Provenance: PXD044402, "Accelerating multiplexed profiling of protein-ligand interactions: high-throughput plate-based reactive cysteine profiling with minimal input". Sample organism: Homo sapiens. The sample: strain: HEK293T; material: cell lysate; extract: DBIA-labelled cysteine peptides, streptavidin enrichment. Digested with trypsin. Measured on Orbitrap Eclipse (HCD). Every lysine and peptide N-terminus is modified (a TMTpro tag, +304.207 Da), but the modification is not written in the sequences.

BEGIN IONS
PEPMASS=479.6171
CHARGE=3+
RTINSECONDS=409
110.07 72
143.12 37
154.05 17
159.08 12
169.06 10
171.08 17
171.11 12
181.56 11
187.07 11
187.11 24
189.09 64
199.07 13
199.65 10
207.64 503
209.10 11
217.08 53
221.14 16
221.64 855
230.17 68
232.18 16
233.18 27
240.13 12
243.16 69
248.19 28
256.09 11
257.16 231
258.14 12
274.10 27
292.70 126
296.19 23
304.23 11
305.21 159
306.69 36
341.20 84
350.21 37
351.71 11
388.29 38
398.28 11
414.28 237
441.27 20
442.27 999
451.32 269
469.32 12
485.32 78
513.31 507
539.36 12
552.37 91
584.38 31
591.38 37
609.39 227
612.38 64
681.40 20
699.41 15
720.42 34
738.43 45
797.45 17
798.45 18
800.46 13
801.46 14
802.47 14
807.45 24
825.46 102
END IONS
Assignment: HAVSEGTK
Confidence in the match: 99%
PTMs: only the fixed ones
Calculated mass: 1435.8280 Da
Bonds covered: 7 of 7
Neutral mass: 1435.829 Da
Explained peaks: {"y1": 451.32, "y2": 552.37, "y3": 609.39, "y4": 738.43, "y5": 825.46, "b1": 442.27, "b1++": 221.64, "b2": 513.31, "b2++": 257.16, "b3": 612.38, "b3++": 306.69, "b4": 699.41, "b4++": 350.21, "y3-H2O": 591.38, "y3-H2O++": 296.19, "y4-H2O": 720.42, "y5-H2O": 807.45, "b4-H2O": 681.40, "b4-H2O++": 341.20, "a1": 414.28, "a2": 485.32, "a3": 584.38, "internal-AV-CO": 143.12, "internal-GT": 159.08, "internal-EG-H2O": 169.06, "internal-AV": 171.11, "internal-EG": 187.07, "internal-VS": 187.11, "internal-SE-CO": 189.09, "internal-SE-H2O": 199.07, "internal-SE": 217.08, "internal-AVS-H2O": 240.13, "internal-SEG-H2O": 256.09, "internal-AVS": 258.14, "internal-SEG": 274.10, "Imm-H": 110.07, "tag ion": 305.21}